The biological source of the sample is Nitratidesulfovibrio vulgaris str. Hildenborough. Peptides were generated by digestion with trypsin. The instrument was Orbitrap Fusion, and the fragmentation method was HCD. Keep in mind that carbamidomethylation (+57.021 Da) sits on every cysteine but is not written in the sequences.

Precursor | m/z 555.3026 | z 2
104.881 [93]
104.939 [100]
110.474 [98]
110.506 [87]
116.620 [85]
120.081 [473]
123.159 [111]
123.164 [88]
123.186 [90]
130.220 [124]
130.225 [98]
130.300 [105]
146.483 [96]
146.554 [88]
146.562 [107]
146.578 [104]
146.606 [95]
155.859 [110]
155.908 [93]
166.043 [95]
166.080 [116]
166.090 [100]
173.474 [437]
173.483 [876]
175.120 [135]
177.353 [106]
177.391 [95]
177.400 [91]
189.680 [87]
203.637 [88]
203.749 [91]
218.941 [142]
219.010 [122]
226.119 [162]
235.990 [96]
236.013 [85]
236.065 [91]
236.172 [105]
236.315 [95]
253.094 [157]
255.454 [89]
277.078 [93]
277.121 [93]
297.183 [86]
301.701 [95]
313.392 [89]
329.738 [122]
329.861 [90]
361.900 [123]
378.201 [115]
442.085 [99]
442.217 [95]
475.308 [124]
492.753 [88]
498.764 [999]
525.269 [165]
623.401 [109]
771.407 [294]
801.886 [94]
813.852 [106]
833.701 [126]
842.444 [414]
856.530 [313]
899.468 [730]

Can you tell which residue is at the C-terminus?
It is lysine (K).

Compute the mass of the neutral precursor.
A neutral mass of 1108.591 Da follows from (m/z − 1.00728) × 2.

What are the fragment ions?
378.201 y4, 525.269 y5 +F, 771.407 y7 +FV, 842.444 y8 +A, 899.468 y9 +G, 498.764 y10^2+ +P, 226.119 internal PGA, 120.081 immonium F

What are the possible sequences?
IPGAFVFSSGK
Estimated probability: 0.99

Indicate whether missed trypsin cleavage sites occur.
It has none.

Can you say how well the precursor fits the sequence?
The theoretical value, m/z 555.3031, yields a relative error of -0.9 ppm.

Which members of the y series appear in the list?
y4, y5, y7, y8, y9 and y10.